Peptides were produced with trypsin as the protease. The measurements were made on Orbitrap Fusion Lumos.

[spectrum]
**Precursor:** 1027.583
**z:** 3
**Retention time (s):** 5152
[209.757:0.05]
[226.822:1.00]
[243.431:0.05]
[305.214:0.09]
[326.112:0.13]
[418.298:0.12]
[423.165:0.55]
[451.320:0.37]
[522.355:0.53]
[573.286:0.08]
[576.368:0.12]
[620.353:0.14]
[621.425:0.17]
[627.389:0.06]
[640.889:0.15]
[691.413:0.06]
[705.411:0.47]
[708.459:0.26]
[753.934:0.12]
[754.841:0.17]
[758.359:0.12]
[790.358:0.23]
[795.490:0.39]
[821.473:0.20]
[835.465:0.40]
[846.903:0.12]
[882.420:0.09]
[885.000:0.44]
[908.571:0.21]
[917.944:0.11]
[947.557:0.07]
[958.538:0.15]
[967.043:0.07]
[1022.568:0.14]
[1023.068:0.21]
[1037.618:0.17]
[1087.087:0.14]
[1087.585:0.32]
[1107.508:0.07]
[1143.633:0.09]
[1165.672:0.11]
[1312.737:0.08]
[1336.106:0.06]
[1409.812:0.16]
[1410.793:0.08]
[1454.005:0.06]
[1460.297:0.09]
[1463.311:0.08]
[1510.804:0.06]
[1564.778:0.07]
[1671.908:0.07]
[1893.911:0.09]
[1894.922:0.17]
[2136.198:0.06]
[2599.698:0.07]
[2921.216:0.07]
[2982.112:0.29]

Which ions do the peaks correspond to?
451.320 y1 +K[TMTpro] | 522.355 y2 +A | 621.425 y3 +V | 708.459 y4 +S | 795.490 y5 +S | 908.571 y6 +L | 1037.618 y7 +E | 1165.672 y8 +Q | 1312.737 y9 +F | 1671.908 y12 +PYV | 418.298 b1 +[TMTpro]-L | 620.353 b3 +SD | 576.368 b5^2 +K[TMTpro]V | 640.889 b6^2 +E | 1409.812 b7 +E | 705.411 b7^2 | 753.934 b8^2 +P | 835.465 b9^2 +Y | 885.000 b10^2 +V | 958.538 b11^2 +F | 1022.568 b12^2 +Q | 1087.087 b13^2 +E | 1143.633 b14^2 +L | 305.214 intact tag | 1023.068 b12^2+i | 1087.585 b13^2+i

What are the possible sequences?
- [TMTpro]-LSDK[TMTpro]VEEPYVFQELSSVAK[TMTpro] (prob. 0.99)

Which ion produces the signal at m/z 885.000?
m/z 885.000: b10^2, the first 10 residues (LSDKVEEPYV), charge 2+.

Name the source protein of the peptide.
Glycosyltransferase RgtA/B/C/D-like domain-containing protein (Bd3831, Q6MGU0), residues 300 to 318.

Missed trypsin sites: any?
1, namely after K4.